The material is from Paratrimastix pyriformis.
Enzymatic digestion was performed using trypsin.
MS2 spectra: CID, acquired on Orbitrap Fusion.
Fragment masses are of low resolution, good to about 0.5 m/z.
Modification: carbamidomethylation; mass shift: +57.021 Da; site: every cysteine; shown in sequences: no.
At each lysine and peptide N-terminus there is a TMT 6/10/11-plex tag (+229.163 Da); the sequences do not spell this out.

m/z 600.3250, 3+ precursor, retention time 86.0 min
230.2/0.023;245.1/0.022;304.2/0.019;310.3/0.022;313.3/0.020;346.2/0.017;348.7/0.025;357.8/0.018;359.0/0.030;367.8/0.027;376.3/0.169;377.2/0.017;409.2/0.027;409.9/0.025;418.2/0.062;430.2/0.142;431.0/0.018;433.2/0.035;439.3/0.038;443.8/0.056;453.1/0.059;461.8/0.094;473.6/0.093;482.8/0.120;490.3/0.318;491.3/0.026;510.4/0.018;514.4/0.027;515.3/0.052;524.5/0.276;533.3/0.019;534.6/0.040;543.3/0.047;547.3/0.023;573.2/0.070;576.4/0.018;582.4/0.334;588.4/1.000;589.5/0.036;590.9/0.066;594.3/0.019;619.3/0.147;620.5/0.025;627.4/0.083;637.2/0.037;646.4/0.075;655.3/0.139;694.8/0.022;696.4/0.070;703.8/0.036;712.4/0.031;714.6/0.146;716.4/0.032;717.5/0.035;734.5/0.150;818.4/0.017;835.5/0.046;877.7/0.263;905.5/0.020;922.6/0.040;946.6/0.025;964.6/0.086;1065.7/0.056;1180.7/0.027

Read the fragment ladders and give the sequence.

Precursor record: m/z 600.3250 | charge 3+ | neutral mass 1797.953 Da.

The y ladder begins at 19.018 (water plus a proton) and is read from the C-terminus:
y1 376.3: +357.3 = K(+229.16)
y2 490.3: +114.0 = N
y3 619.3: +129.0 = E
y4 734.5: +115.2 = D
y5 835.5: +101.0 = T
y6 922.6: +87.1 = S
MH+ exceeds the last y ion by 876.4, corresponding to a gap, not read here

b ions read from the N-terminal end; the starting point is a proton (1.007):
b? 514.4: +513.4 = a gap consistent with F + H, or H + M(+15.99), or Q + R, after taking off the terminal +229.16
b? 627.4: +113.0 = L/I
b? 714.6: +87.2 = S
b? 877.7: +163.1 = Y
b? 964.6: +86.9 = S
b? 1065.7: +101.1 = T
b? 1180.7: +115.0 = D
From the final b ion to the full peptide (MH+, water subtracted): 600.2 = a gap, not read here

Result: (513.4 Da)LSYSTDENK, incomplete where a mass is shown. Leu and Ile weigh the same, so both are written L.

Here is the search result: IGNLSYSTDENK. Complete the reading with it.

Gap 513.4 -> [+229.1629]-IGN (513.311)
Whole peptide: calculated 1797.951 Da, measured 1797.953.

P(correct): 99%
Annotated peaks:
m/z 490.3: y2
m/z 524.5: b8-18^2
m/z 877.7: b6
m/z 376.3: y1
m/z 734.5: y4
m/z 619.3: y3
m/z 714.6: b5
m/z 430.2: b6-18^2
m/z 655.3: b10^2
m/z 482.8: b7^2
m/z 461.8: y6^2
m/z 964.6: b7
m/z 627.4: b4
m/z 696.4: b5-18
m/z 590.9: b9^2
m/z 1065.7: b8
m/z 543.3: y7^2
m/z 835.5: y5
m/z 922.6: y6
m/z 439.3: b6^2
m/z 716.4: y4-18
m/z 712.4: b11^2
m/z 514.4: b3
m/z 367.8: y4^2
m/z 1180.7: b9
m/z 491.3: y2 M+1
m/z 946.6: b7-18
m/z 310.3: y3^2
m/z 377.2: y1 M+1